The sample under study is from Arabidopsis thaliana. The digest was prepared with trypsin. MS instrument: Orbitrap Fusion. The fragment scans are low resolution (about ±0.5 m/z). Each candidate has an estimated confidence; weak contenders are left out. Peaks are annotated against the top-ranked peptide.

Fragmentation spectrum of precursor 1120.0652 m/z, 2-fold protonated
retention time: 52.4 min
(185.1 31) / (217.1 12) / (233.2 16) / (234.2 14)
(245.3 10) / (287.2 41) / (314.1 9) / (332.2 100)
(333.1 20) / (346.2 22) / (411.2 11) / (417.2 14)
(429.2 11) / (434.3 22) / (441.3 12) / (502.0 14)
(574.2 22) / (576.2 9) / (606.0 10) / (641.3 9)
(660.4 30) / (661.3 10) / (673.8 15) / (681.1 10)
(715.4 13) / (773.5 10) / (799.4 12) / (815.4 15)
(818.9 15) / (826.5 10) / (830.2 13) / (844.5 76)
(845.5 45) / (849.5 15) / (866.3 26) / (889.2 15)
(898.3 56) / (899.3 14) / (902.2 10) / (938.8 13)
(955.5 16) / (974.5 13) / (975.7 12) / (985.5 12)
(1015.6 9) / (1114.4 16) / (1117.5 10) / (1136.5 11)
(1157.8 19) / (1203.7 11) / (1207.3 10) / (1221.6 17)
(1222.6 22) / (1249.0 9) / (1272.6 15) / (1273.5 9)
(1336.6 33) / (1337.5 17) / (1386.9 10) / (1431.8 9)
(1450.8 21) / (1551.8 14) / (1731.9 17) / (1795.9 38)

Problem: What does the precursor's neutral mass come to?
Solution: 2238.116 Da, the result of (m/z minus 1.00728) times 2.

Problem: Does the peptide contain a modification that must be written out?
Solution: Yes - oxidation on M11.

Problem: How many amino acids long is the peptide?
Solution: It contains 20 residues.

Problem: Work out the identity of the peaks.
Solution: y_2+ at 234.2, y_4+ at 434.3, y_6+ at 660.4, y_8+ at 844.5, y_11+ at 1221.6, y_12+ at 1336.6, y_15++ at 849.5, y_16++ at 898.3, b_2+ at 185.1, b_3+ at 332.2, y_2-NH3+ at 217.1, y_8-H2O+ at 826.5, y_9-H2O+ at 955.5, b_3-H2O+ at 314.1, a_14+ at 1551.8, y_4-NH3+ or a_4+ at 417.2, y_6+ 13C at 661.3, y_8+ 13C at 845.5, y_12+ 13C at 1337.5

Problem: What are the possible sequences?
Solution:
- LAFIPFTIDTM(ox)EPSPESLSK (99%)